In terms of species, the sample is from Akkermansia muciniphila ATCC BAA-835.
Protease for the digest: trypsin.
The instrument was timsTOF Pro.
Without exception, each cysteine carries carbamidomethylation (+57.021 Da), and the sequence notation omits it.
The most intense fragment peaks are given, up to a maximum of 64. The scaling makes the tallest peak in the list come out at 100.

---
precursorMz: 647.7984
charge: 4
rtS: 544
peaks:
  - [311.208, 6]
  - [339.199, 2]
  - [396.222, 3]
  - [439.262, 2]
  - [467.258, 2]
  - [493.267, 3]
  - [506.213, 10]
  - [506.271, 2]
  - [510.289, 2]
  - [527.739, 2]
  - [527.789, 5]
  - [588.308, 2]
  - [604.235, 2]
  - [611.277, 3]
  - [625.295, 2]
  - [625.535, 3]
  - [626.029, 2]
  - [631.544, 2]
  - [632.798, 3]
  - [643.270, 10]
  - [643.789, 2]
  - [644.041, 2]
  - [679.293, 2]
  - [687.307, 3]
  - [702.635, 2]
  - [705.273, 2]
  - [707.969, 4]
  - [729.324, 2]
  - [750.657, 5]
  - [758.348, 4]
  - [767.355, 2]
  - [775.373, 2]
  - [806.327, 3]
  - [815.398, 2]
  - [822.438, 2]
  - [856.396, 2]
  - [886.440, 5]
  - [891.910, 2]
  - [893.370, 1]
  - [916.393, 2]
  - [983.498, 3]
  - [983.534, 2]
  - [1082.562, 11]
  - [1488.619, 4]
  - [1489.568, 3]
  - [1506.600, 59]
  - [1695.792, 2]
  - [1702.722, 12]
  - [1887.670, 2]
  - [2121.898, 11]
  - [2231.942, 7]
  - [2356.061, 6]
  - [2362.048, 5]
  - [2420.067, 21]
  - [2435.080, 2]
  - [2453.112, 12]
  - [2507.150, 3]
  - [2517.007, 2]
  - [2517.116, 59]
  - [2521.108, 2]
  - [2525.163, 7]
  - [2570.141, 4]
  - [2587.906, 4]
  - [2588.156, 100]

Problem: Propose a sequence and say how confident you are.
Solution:
- APGLQSGM[+15.9949]KPVPDSGEQSYHGCNR (0.90)

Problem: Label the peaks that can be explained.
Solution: y4 506.213, y5 643.270, y6 806.327, y7 893.370, y12++ 705.273, y13 1506.600, y15 1702.722, y19 2121.898, y19+++ 707.969, y20+++ 750.657, y22 2420.067, y23 2517.116, b4 339.199, b5 467.258, b8 758.348, b9 886.440, b10 983.498, b11 1082.562, b17 1695.792, b18++ 891.910, y13-NH3 1489.568, y20-H2O 2231.942, y22-CH4SO 2356.061, y23-CH4SO 2453.112, b9-CH4SO 822.438, b16-H2O++ 775.373, a4 311.208, a5 439.262, parent 2588.156, internal PGLQ 396.222

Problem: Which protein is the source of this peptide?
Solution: Uncharacterized oxidoreductase YghA (Amuc_0777, B2UQ76), residues 28 to 51.

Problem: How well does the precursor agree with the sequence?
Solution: Theoretical m/z 647.7959; mass error +3.9 ppm.

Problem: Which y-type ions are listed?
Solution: y4, y5, y6, y7, y12, y13, y15, y19, y20, y22 and y23.

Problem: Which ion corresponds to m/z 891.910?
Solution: At m/z 891.910: b18++, corresponding to the first 18 residues (APGLQSGMKPVPDSGEQS), charge 2+.